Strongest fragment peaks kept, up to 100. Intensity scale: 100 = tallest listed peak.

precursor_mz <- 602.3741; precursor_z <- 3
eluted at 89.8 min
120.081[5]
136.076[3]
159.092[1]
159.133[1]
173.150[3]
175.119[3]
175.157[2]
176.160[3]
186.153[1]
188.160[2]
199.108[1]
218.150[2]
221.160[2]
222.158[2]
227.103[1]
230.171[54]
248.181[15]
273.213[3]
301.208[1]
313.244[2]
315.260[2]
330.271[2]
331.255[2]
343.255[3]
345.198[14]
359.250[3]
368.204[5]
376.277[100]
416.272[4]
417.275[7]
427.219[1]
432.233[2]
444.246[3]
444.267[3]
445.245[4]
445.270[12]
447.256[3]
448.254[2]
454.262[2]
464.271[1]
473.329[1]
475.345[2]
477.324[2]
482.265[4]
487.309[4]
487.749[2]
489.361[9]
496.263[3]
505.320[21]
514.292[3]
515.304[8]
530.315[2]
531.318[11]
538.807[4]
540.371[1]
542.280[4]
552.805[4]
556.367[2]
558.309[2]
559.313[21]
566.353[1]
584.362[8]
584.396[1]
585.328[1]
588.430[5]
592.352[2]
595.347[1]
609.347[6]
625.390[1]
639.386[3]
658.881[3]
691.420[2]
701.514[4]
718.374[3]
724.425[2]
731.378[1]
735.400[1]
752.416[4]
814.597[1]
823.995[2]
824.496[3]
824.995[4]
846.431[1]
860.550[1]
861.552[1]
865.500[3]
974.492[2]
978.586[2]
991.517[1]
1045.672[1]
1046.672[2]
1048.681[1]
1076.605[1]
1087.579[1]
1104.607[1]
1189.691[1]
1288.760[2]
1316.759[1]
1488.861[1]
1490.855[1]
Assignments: imm Y at 136.076 | intact tag at 230.171 | a_1 at 273.213 | b_1 at 301.208 | y_1-17 at 359.250 | b_4^2+ at 368.204 | y_1 at 376.277 | b_5^2+ at 432.233 | b_2 at 464.271 | b_6-17^2+ at 487.749 | y_2 at 489.361 | b_6^2+ at 496.263 | b_7^2+ at 552.805 | y_3 at 588.430 | b_8^2+ at 609.347 | b_9^2+ at 658.881 | y_4 at 701.514 | b_4-17 at 718.374 | b_4 at 735.400 | y_5 at 814.597 | b_5-17 at 846.431 | b_6-17 at 974.492 | b_6 at 991.517 | a_7 at 1076.605 | b_7-17 at 1087.579 | b_7 at 1104.607 | a_9 at 1288.760 | b_9 at 1316.759
Plausible peptides:
1. [TMT6plex]-AYRDQQLLVLK[TMT6plex]	almost certain, 99%
Molecular formula: C77[13C]8H143N19[15N]2O21
Theoretical neutral mass: 1804.0976 Da
Precursor error: +1.6 ppm
Bonds covered: 9 of 10
Protein: Acyl-CoA:lysophosphatidylglycerol acyltransferase 1 (Lpgat1, Q91YX5)
Organism: Mus musculus
Precursor neutral mass: 1804.100 Da
Residues whose order the peaks leave open: R3-D4

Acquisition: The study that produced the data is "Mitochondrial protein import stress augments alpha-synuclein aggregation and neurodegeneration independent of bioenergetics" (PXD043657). The biological material was derived from Mus musculus. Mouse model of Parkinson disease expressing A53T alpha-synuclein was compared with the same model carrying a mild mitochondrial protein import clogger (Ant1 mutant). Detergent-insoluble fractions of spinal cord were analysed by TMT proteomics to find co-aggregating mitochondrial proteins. Experimental condition: material: spinal cord, Triton X-100 insoluble fraction; extract: 0.5% Triton X-100 insoluble fraction. Proteolysis: trypsin. For these measurements the instrument was Orbitrap Fusion Lumos.